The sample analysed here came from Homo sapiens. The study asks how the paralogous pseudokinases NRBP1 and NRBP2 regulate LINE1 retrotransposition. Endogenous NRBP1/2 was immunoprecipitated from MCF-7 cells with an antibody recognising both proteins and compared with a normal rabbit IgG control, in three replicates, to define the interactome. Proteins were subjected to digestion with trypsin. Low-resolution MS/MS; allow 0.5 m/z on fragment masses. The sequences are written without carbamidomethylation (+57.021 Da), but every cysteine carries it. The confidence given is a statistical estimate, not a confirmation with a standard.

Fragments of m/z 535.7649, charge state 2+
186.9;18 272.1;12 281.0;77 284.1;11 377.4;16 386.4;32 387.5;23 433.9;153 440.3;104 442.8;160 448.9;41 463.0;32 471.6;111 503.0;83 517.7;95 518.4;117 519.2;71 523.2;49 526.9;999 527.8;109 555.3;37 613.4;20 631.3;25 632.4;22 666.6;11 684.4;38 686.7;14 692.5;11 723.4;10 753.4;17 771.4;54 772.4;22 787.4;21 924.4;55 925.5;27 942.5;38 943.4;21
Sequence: GELSEDRHK
Conf.: confident, 99%
PTMs: none; Elemental formula: C43H71N15O17; Share of listed intensity explained: 63%; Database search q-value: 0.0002; Source protein: Regulator of nonsense transcripts 2 (UPF2, Q9HAU5); Position in protein: 389-397; Organism: Homo sapiens; Residues the ladder does not order: G1-E2
Interpreted peaks: 386.4 = y6++, 433.9 = y7-H2O++, 440.3 = y3, 442.8 = y7++, 526.9 = p-H2O++, 555.3 = y4, 631.3 = b6, 684.4 = y5, 753.4 = y6-H2O, 771.4 = y6, 772.4 = y6 iso1, 787.4 = b7, 924.4 = b8, 925.5 = b8 iso1